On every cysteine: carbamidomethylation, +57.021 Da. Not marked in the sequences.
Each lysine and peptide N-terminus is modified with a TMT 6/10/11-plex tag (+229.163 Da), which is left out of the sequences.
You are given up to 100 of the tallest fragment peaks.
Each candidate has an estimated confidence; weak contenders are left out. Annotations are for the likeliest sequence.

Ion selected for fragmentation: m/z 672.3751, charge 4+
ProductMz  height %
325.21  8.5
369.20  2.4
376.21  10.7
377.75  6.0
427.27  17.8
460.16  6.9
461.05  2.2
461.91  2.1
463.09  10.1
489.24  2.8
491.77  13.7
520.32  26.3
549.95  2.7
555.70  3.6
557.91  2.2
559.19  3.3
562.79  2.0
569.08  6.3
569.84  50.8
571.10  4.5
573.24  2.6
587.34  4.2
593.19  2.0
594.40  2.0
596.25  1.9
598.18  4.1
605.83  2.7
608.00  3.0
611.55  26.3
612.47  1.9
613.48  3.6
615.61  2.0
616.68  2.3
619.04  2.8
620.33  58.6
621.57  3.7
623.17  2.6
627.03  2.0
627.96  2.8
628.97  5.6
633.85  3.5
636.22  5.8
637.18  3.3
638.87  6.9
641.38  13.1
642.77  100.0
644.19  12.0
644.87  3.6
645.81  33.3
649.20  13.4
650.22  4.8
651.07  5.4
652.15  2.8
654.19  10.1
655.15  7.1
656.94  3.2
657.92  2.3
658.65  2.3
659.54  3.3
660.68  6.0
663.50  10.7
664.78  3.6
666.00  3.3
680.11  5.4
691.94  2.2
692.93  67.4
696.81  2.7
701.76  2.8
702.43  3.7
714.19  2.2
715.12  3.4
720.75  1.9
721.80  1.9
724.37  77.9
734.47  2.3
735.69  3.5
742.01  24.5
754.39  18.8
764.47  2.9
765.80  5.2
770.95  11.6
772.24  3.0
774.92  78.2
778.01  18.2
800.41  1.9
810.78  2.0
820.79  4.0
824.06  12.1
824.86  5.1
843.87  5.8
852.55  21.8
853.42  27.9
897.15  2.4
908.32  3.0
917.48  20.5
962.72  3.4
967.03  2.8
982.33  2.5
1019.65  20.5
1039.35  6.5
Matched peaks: 376.21 (y1 +K); 463.09 (y2 +S); 649.20 (y3 +W); 325.21 (y3²⁺); 642.77 (y9²⁺); 724.37 (y10²⁺ +Y); 774.92 (y11²⁺ +T); 917.48 (y14²⁺ +EGV); 641.38 (b4); 754.39 (b5 +L); 427.27 (b6²⁺ +V); 491.77 (b7²⁺ +E); 520.32 (b8²⁺ +G); 569.84 (b9²⁺ +V); 620.33 (b10²⁺ +T); 1019.65 (b17²⁺); 692.93 (b11-H2O²⁺); 853.42 (b6 or y13²⁺); 650.22 (y3 isotope)
Putative IDs:
1. ILQGLVEGVTYPACHGIWSK [secure]
Formula: C118[13C]8H198N28[15N]2O32S
Theoretical neutral mass: 2685.4718 Da
Mass error: -0.2 ppm
Matched intensity: 60%
Backbone bonds with an ion: 11 of 19
Neutral mass: 2685.471 Da

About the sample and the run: The origin of the sample is Mus musculus. The study asks how loss of sacsin, the protein mutated in the inherited cerebellar ataxia ARSACS, causes cellular deficits. Sacsin knockout and wild type human SH-SY5Y cells and mouse primary cortical neurons were profiled by proteome, phosphoproteome, kinome and surfaceome analyses. The single run here is a TMT-multiplexed primary neuron proteome search result that combines both genotypes. Digestion: trypsin. Fragmentation used: CID. Expect fragment mass errors of up to 0.5 m/z.